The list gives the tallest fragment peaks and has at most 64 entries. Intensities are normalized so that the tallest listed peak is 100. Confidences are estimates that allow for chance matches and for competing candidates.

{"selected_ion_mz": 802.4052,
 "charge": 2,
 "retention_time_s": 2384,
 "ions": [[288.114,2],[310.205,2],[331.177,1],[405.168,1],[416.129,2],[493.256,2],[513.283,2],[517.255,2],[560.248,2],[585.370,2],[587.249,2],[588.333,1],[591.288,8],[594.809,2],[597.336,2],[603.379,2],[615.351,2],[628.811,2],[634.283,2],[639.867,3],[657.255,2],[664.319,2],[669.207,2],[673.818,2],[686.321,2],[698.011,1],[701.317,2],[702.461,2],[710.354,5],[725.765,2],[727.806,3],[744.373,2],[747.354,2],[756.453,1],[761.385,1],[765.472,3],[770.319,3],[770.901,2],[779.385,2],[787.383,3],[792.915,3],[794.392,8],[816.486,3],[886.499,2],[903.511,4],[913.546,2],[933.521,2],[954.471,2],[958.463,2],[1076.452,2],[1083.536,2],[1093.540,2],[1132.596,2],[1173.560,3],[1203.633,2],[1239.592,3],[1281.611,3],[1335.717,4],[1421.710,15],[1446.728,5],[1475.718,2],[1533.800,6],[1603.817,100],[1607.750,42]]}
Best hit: ALTDADNSVNKLTNK
Chance of being right: 90%
Mods: none
Formula: C66H114N20O26
Monoisotopic mass: 1602.8213 Da
Explained intensity: 41%
Cleavages seen: 6 of 14
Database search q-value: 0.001
Protein match: Laminin subunit alpha-3 (LAMA3, Q16787)
Residues: 2331-2345
Order taken from the database: A1-L2, T3-D4, D6-N7, V9-N10, K11-K15
Explained peaks: [(585.370, "y5-H2O"), (603.379, "y5"), (701.317, "b7"), (710.354, "y13 2+"), (770.319, "b8-H2O"), (816.486, "y7"), (886.499, "y8-NH3"), (903.511, "y8"), (1132.596, "y10"), (1203.633, "y11"), (1603.817, "precursor")]

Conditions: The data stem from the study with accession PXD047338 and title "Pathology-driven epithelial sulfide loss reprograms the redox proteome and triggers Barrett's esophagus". Biological source: Homo sapiens. Sample details: material: esophageal biopsy. Proteins were cut into peptides with trypsin. The data come from timsTOF Pro 2.